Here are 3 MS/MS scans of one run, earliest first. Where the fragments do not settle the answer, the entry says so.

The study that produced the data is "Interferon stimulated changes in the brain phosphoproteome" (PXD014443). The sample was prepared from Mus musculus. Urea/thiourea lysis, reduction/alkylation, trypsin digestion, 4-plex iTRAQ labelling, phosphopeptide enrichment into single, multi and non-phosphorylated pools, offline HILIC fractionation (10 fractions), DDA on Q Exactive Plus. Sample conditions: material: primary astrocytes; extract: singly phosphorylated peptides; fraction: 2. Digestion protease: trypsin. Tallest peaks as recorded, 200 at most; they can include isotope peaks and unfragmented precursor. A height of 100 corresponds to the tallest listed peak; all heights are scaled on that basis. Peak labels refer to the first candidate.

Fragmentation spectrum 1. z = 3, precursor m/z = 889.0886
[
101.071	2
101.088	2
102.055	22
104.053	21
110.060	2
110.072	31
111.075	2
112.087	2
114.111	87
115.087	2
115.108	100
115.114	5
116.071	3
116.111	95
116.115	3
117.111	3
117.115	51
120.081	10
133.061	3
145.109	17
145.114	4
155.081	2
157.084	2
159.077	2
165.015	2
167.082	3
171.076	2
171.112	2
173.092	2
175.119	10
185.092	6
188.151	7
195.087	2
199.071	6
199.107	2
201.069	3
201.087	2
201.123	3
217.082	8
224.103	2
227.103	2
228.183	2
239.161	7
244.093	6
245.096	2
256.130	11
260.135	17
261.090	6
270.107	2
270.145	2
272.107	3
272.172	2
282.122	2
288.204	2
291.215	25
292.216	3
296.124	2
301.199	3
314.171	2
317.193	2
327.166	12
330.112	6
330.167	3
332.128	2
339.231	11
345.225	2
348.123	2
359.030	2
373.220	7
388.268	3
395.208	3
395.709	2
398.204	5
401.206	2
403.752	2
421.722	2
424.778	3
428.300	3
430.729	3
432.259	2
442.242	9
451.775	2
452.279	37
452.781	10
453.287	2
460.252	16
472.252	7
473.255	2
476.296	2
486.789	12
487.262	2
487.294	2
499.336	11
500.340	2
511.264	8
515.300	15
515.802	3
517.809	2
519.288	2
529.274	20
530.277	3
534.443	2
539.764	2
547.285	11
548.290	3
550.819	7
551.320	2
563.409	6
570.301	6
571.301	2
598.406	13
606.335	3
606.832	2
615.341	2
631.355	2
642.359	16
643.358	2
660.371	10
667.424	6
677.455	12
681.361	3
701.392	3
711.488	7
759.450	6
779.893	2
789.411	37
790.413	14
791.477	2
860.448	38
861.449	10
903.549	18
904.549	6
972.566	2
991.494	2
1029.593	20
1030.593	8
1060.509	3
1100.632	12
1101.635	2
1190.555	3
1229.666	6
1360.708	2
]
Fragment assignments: 291.215 [y1 +K(+144.10)], 563.409 [y2 +K(+144.10)], 677.455 [y3 +N], 339.231 [y3^2+], 403.752 [y4^2+ +E], 903.549 [y5 +P], 452.279 [y5^2+], 260.135 [b1 +(+144.10)-D], 373.220 [b2 +L], 460.252 [b3 +S], 547.285 [b4 +S], 660.371 [b5 +L], 789.411 [b6 +E], 860.448 [b7 +A], 991.494 [b8 +M], 972.566 [y6-98], 486.789 [y6-98^2+], 1029.593 [y7-98], 515.300 [y7-98^2+], 1100.632 [y8-98], 550.819 [y8-98^2+], 1229.666 [y9-98], 615.341 [y9-98^2+], 1360.708 [y10-98], 442.242 [b3-18], 529.274 [b4-18], 642.359 [b5-18], 1060.509 [b9-18], 345.225 [a2], 432.259 [a3], 519.288 [a4], 173.092 [internal-EA-28], 199.071 [internal-SE-18], 199.107 [internal-PE-28], 201.087 [internal-EA], 201.123 [internal-LS], 217.082 [internal-SE], 227.103 [internal-PE], 244.093 [internal-EN], 261.090 [internal-EM], 314.171 [internal-LEA], 330.112 [internal-MSE-18], 330.167 [internal-SLE], 332.128 [internal-EAM], 348.123 [internal-MSE], 401.206 [internal-SLEA], 102.055 [Imm-E], 104.053 [Imm-M], 145.109 [tag ion], 114.111 [reporter ion], 115.108 [reporter ion], 115.114 [reporter ion], 116.111 [reporter ion], 116.115 [reporter ion], 117.111 [reporter ion], 117.115 [reporter ion], 245.096 [internal-EN iso1], 292.216 [y1 iso1], 452.781 [y5^2+ iso1], 487.294 [y6-98^2+ iso1], 515.802 [y7-98^2+ iso1], 530.277 [b4-18 iso1], 548.290 [b4 iso1], 551.320 [y8-98^2+ iso1], 643.358 [b5-18 iso1], 790.413 [b6 iso1], 861.449 [b7 iso1], 904.549 [y5 iso1], 1030.593 [y7-98 iso1], 1101.635 [y8-98 iso1]
Leading candidate: (+144.10)-DLSSLEAMSEMEAGS(+79.97)PENK(+144.10)K(+144.10)
P(correct): 99%
Molecular formula: C99[13C]9H182N26[15N]3O42PS2
Precursor mass error: +1.9 ppm
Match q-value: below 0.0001
Measured neutral mass: 2664.244 Da

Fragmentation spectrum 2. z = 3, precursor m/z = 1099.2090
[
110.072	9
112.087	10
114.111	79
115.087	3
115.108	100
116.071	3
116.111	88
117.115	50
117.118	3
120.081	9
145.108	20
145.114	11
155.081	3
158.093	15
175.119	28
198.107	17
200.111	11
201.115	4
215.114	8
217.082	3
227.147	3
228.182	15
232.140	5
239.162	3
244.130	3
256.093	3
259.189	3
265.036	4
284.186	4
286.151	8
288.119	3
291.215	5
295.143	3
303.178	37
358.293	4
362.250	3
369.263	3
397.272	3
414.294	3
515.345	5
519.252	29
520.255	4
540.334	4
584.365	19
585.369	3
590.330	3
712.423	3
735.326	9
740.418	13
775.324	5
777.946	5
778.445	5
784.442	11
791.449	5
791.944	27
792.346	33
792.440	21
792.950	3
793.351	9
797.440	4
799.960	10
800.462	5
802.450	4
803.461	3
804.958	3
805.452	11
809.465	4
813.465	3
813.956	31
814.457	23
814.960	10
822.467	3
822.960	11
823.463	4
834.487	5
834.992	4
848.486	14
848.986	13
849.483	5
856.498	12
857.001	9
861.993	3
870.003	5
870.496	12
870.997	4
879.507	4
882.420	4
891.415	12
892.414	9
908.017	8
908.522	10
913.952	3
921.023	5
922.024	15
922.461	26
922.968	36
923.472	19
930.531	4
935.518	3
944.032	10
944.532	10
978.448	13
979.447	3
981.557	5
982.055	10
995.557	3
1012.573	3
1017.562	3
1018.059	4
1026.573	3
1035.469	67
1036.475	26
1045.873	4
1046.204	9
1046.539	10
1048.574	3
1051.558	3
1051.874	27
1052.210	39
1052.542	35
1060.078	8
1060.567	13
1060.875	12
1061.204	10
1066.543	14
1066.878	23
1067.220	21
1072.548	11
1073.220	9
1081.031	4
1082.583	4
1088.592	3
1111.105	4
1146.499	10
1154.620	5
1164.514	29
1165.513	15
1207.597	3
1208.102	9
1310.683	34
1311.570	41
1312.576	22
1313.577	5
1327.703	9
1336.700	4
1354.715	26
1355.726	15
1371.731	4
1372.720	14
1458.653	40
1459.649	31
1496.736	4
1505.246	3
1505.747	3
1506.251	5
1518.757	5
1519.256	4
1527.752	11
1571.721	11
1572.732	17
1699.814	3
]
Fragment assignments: 175.119 [y1 +R], 232.140 [y2 +G], 303.178 [y3 +A], 519.252 [y5 +SE], 735.326 [y7 +SE], 792.346 [y8 +G], 891.415 [y9 +V], 978.448 [y10 +S], 1035.469 [y11 +G], 1164.514 [y12 +E], 1311.570 [y13 +F], 1458.653 [y14 +F], 1571.721 [y15 +L], 922.461 [y16^2+ +K(+144.10)], 1081.031 [y19^2+ +TTD], 1207.597 [y22^2+ +GPV], 414.294 [b2 +(+144.10)-RL], 515.345 [b3 +T], 882.420 [b6 +S(+79.97)AE], 1066.543 [b16^2+], 158.093 [y1-17], 215.114 [y2-17], 286.151 [y3-17], 775.324 [y8-17], 1146.499 [y12-18], 913.952 [y16-17^2+], 397.272 [b2-17], 584.365 [b4-98], 784.442 [b6-98], 1354.715 [b12-98], 813.956 [b13-98^2+], 870.496 [b14-98^2+], 944.032 [b15-98^2+], 1017.562 [b16-98^2+], 155.081 [internal-GP], 217.082 [internal-TD], 244.130 [internal-GSV], 288.119 [internal-SEA], 295.143 [internal-FF], 590.330 [internal-TTDK(+144.10)], 112.087 [Imm-R-17], 120.081 [Imm-F], 145.108 [tag ion], 114.111 [reporter ion], 115.108 [reporter ion], 116.111 [reporter ion], 117.115 [reporter ion], 117.118 [reporter ion], 520.255 [y5 iso1], 585.369 [b4-98 iso1], 793.351 [y8 iso1], 814.457 [b13-98^2+ iso1], 814.960 [b13-98^2+ iso2], 870.997 [b14-98^2+ iso1], 892.414 [y9 iso1], 922.968 [y16^2+ iso1], 923.472 [y16^2+ iso2], 944.532 [b15-98^2+ iso1], 979.447 [y10 iso1], 1018.059 [b16-98^2+ iso1], 1036.475 [y11 iso1], 1165.513 [y12 iso1], 1208.102 [y22^2+ iso1], 1312.576 [y13 iso1], 1313.577 [y13 iso2], 1355.726 [b12-98 iso1], 1459.649 [y14 iso1], 1572.732 [y15 iso1]
Leading candidate: (+144.10)-RLTS(+79.97)AEGPVTTDK(+144.10)LFFEGSVGSESEAGR
P(correct): 90%
Other candidates: (+144.10)-RLT(+79.97)SAEGPVTTDK(+144.10)LFFEGSVGSESEAGR (5%)
Molecular formula: C133[13C]6H224N37[15N]2O51P
Precursor mass error: +1.2 ppm
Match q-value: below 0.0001
Measured neutral mass: 3294.605 Da

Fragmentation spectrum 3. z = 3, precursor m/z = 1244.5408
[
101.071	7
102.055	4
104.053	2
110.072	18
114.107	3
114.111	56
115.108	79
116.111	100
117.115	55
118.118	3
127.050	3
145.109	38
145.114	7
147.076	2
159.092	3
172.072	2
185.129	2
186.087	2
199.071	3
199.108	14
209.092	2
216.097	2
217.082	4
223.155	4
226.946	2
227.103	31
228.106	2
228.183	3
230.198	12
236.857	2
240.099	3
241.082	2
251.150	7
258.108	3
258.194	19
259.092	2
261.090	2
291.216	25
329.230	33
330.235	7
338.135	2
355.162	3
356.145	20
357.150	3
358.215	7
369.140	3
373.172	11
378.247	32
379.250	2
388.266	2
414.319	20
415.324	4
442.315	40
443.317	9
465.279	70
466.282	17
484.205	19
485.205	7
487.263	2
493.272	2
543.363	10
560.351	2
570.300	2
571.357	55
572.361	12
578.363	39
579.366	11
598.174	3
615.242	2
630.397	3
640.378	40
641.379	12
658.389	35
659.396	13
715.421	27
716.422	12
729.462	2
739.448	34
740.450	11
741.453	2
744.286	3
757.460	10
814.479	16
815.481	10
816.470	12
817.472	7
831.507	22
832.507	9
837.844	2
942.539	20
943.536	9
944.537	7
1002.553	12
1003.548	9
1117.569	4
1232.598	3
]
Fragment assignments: 291.216 [y1 +K(+144.10)], 378.247 [y2 +S], 465.279 [y3 +S], 578.363 [y4 +L], 715.421 [y5 +H], 358.215 [y5^2+], 816.470 [y6 +T], 1002.553 [y7 +W], 1117.569 [y8 +D], 1232.598 [y9 +D], 258.194 [b1 +(+144.10)-I], 329.230 [b2 +A], 442.315 [b3 +L], 571.357 [b4 +E], 658.389 [b5 +S], 757.460 [b6 +V], 814.479 [b7 +G], 942.539 [b8 +Q], 560.351 [y4-18], 640.378 [b5-18], 739.448 [b6-18], 230.198 [a1], 414.319 [a3], 543.363 [a4], 630.397 [a5], 729.462 [a6], 172.072 [internal-GN], 185.129 [internal-AL], 186.087 [internal-GQ], 199.071 [internal-ES-18], 199.108 [internal-PE-28], 209.092 [internal-PE-18], 217.082 [internal-ES], 223.155 [internal-HL-28], 227.103 [internal-PE], 240.099 [internal-EQ-18], 241.082 [internal-EE-18], 251.150 [internal-HL], 258.108 [internal-EQ], 259.092 [internal-EE], 261.090 [internal-ME], 338.135 [internal-PEE-18], 355.162 [internal-QPE], 356.145 [internal-PEE], 373.172 [internal-ESVG], 484.205 [internal-QPEE], 615.242 [internal-PEEQM], 744.286 [internal-PEEQME], 101.071 [Imm-Q], 102.055 [Imm-E], 104.053 [Imm-M], 110.072 [Imm-H], 159.092 [Imm-W], 145.109 [tag ion], 114.107 [reporter ion], 114.111 [reporter ion], 115.108 [reporter ion], 116.111 [reporter ion], 117.115 [reporter ion], 118.118 [reporter ion iso1], 228.106 [internal-PE iso1], 330.235 [b2 iso1], 357.150 [internal-PEE iso1], 379.250 [y2 iso1], 415.324 [a3 iso1], 443.317 [b3 iso1], 466.282 [y3 iso1], 485.205 [internal-QPEE iso1], 572.361 [b4 iso1], 579.366 [y4 iso1], 641.379 [b5-18 iso1], 659.396 [b5 iso1], 716.422 [y5 iso1], 740.450 [b6-18 iso1], 741.453 [b6-18 iso2], 815.481 [b7 iso1], 817.472 [y6 iso1], 943.536 [b8 iso1], 944.537 [b8 iso2], 1003.548 [y7 iso1]
Leading candidate: (+144.10)-IALESVGQPEEQMESGNC(+57.02)S(+79.97)GGDDDWTHLSSK(+144.10)
P(correct): 50%
Other candidates: (+144.10)-IALESVGQPEEQMES(+79.97)GNC(+57.02)SGGDDDWTHLSSK(+144.10) (45%)
Measured neutral mass: 3730.601 Da